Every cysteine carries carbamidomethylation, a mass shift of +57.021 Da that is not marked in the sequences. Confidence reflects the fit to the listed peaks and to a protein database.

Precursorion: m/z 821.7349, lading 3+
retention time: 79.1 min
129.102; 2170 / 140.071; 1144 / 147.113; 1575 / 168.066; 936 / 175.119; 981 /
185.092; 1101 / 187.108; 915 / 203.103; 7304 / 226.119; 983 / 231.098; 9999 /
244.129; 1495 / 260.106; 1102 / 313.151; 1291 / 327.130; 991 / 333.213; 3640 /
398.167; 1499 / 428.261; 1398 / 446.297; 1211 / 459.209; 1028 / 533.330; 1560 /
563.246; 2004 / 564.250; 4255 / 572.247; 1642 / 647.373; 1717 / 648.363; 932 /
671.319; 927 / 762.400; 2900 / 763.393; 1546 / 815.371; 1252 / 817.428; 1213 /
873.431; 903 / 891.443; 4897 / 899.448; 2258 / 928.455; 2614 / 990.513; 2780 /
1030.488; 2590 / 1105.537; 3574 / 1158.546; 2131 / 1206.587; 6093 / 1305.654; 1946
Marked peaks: 147.113 = y1 +K, 333.213 = y3 +SV, 446.297 = y4 +I, 533.330 = y5 +S, 647.373 = y6 +N, 762.400 = y7 +D, 891.443 = y8 +Q[+0.9840], 990.513 = y9 +V, 1105.537 = y10 +D, 1206.587 = y11 +T, 1305.654 = y12 +V, 231.098 = b2 +TE, 459.209 = b4 +ID, 899.448 = b8, 1030.488 = b9 +M, 1158.546 = b10 +Q, 129.102 = y1-18, 873.431 = y8-18, 671.319 = b12-17^2, 203.103 = a2, 185.092 = internal PS, 187.108 = internal SV, 244.129 = internal DK, 260.106 = internal QM, 313.151 = internal PSQ, 572.247 = internal PSQMQ
ID: TEIDKPSQMQVTDVQ[+0.9840]DNSISVK
P(correct): 90%
Runners-up: TEIDKPSQMQVTDVQDN[+0.9840]SISVK (prob. 10%)
These differ only in where the modification sits.
Elemental formula: C102H171N27O41S
Calculated monoisotopic mass: 2462.1846 Da
Precursor mass error: -0.7 ppm
Share of listed intensity explained: 76%
Backbone bonds with an ion: 15 of 21
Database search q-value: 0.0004
From protein: Fibronectin (FN1, P02751)
Protein's organism: Homo sapiens
Measured neutral mass: 2462.183 Da
Stretches of unproven order: T1-E2, I3-D4, K5-Q8, S20-V21

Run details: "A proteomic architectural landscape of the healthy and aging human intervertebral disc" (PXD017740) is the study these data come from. Taxon: Homo sapiens. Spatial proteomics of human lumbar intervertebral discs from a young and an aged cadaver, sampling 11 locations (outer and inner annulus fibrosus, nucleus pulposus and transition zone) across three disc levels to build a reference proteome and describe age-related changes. Sample conditions: material: intervertebral disc; extract: 4M guanidine hydrochloride extract, tryptic peptides; fraction: high pH reversed-phase fraction 2. Digested with trypsin. MS instrument: Orbitrap Fusion Lumos | fragmentation: HCD.